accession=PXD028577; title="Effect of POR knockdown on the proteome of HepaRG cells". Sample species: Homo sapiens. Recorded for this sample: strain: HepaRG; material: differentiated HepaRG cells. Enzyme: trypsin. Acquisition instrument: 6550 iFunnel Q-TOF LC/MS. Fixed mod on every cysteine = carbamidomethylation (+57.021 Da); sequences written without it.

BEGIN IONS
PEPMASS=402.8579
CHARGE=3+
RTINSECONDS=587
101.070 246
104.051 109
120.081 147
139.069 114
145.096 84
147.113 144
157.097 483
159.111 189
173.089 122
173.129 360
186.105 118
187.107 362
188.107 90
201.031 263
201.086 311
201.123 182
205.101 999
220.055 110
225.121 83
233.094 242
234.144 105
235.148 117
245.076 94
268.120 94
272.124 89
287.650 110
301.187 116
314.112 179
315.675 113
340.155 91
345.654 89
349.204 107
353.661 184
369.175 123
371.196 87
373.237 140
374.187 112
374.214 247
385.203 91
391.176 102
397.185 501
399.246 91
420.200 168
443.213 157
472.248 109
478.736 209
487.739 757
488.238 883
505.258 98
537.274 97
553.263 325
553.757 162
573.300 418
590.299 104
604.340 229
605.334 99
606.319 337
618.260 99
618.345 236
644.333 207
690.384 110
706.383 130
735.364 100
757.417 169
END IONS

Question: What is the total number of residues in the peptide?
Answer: It has 11 residues.

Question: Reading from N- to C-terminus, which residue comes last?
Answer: Lysine, K.

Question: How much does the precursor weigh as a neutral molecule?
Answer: It comes to 1205.552 Da, via (m/z − 1.00728) × 3.

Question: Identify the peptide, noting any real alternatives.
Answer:
1. TMGCLATTHSK	99%

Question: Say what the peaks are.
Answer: 147.113 -> y1, 234.144 -> y2, 186.105 -> y3^2+, 472.248 -> y4, 573.300 -> y5, 644.333 -> y6, 757.417 -> y7, 487.739 -> y9^2+, 553.263 -> y10^2+, 369.175 -> y10^3+, 233.094 -> b2, 478.736 -> y9-H2O^2+, 205.101 -> a2, 397.185 -> parent-NH3^3+, 104.051 -> imm M, 488.238 -> y9^2+ isotope